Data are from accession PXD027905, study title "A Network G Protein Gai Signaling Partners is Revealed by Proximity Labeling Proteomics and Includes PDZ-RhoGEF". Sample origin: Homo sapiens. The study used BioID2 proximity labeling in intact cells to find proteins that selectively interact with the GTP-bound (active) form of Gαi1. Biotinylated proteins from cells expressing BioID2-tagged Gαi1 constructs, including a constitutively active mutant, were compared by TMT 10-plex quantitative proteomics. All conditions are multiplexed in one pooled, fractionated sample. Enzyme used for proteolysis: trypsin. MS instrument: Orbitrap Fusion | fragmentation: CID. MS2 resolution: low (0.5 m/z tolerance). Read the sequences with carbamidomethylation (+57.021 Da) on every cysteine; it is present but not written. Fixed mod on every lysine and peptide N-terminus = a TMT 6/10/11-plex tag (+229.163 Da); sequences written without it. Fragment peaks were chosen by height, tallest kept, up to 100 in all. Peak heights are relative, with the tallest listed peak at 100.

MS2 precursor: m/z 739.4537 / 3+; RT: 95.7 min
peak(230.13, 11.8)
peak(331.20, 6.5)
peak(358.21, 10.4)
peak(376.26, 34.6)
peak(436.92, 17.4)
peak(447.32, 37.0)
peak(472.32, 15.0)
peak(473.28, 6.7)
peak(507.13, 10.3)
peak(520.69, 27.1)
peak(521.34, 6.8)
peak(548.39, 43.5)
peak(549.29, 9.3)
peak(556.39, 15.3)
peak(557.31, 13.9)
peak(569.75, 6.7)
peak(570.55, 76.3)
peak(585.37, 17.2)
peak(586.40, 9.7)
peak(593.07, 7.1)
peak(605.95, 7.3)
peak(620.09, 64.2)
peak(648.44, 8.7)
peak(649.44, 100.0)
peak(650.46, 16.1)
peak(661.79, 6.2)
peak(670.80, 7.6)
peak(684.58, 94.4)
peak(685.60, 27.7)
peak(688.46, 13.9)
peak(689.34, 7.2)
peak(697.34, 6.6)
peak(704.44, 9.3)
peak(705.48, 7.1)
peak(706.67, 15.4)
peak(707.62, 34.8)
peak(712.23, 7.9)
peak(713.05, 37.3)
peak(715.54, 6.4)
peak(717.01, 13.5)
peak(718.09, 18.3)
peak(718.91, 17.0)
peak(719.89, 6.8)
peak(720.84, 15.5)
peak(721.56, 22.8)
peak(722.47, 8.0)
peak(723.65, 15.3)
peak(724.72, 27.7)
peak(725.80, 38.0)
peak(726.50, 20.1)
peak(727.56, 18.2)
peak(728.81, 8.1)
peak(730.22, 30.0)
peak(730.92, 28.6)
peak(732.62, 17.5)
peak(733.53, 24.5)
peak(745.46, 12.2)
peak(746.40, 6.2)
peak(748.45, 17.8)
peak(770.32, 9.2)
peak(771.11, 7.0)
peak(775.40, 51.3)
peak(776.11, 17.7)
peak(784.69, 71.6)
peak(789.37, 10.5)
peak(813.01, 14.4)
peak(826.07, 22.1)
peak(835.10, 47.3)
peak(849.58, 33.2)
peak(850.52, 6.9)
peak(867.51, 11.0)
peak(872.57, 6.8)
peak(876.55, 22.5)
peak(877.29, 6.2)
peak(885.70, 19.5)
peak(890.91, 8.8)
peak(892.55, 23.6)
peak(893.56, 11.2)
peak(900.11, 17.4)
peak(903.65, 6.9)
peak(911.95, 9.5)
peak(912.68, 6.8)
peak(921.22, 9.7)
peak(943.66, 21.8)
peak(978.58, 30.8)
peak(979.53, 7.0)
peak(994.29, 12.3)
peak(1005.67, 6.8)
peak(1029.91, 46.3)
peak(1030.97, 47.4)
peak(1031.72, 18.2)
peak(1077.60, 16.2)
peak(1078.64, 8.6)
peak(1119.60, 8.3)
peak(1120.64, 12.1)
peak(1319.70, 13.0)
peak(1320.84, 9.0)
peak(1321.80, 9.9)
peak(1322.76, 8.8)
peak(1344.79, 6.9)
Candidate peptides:
1. TSPKPAVVETVTTAK, probability 99%
PTMs: only the fixed ones
Monoisotopic mass: 2215.3396 Da
Mass error: -0.2 ppm
Bonds covered: 11 of 14
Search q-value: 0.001
Protein: Methionine--tRNA ligase, cytoplasmic (MARS1, P56192)
Species: Homo sapiens
Neutral mass: 2215.339 Da
Labelled peaks: 331.20 = b1; 376.26 = y1; 436.92 = b4++; 447.32 = y2; 548.39 = y3; 549.29 = y3 isotope; 570.55 = b7++; 620.09 = b8++; 649.44 = y4; 650.46 = y4 isotope; 684.58 = b9++; 733.53 = prec-H2O+++; 748.45 = y5; 784.69 = b11++; 826.07 = b12-H2O++; 835.10 = b12++; 849.58 = y6; 850.52 = y6 isotope; 872.57 = b4; 876.55 = b13-H2O++; 885.70 = b13++; 900.11 = y13++; 921.22 = b14++; 943.66 = y14++; 978.58 = y7; 979.53 = y7 isotope; 1077.60 = y8; 1078.64 = y8 isotope; 1344.79 = y11